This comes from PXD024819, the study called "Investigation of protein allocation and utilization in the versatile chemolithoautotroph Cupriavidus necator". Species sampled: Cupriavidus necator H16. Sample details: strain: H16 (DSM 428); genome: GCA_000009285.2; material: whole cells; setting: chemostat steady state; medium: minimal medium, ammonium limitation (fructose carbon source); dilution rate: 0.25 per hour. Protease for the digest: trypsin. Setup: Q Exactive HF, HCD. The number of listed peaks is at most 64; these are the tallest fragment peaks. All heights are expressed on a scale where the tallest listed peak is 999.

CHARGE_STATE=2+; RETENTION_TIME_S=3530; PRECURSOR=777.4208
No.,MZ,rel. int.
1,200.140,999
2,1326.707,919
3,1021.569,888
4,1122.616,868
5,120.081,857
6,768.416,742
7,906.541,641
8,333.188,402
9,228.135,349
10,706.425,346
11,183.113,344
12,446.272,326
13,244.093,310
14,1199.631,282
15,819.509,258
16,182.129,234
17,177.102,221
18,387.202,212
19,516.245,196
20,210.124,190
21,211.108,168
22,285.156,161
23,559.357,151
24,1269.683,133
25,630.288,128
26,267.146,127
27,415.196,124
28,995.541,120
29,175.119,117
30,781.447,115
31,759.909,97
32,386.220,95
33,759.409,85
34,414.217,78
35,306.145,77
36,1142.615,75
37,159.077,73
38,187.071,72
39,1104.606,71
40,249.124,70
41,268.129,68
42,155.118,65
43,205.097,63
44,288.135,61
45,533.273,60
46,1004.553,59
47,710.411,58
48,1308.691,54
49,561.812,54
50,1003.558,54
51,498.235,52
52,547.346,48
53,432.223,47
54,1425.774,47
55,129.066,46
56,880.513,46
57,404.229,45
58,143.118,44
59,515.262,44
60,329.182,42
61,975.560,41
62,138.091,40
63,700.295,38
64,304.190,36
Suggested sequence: QVGFTN[Deamidated]SIFIIGTR
Conf.: 99%
Also possible: -
PTMs: deamidation on N6 | Formula: C71H112N18O21 | Calculated mass: 1552.8249 Da | Precursor mass error: +1.4 ppm | Protein match: ABC-type transporter, periplasmic component: PAAT family (H16_A0472, Q0KEE9) | Stretches of unproven order: G12-T13
Fragment matches: y(1)+ = 175.12; y(3)+ = 333.19; y(4)+ = 446.27; y(5)+ = 559.36; y(6)+ = 706.43; y(7)+ = 819.51; y(8)+ = 906.54; y(9)+ = 1021.57; y(10)+ = 1122.62; y(10)++ = 561.81; y(11)+ = 1269.68; y(12)+ = 1326.71; y(13)+ = 1425.77; b(2)+ = 228.14; b(3)+ = 285.16; b(4)+ = 432.22; b(5)+ = 533.27; y(9)-H2O+ = 1003.56; y(10)-H2O+ = 1104.61; y(12)-H2O+ = 1308.69; b(2)-H2O+ = 210.12; b(2)-NH3+ = 211.11; b(3)-H2O+ = 267.15; b(3)-NH3+ = 268.13; b(4)-H2O+ = 414.22; b(4)-NH3+ = 415.20; b(5)-H2O+ = 515.26; b(5)-NH3+ = 516.25; b(6)-H2O+ = 630.29; a(2)+ = 200.14; a(4)+ = 404.23; prec-H2O++ = 768.42; int. GT = 159.08; int. GF-CO = 177.10; int. GF = 205.10; int. FT = 249.12; int. GFT-H2O = 288.14; int. GFT = 306.15; imm F = 120.08; y(9)-H2O+ iso1 = 1004.55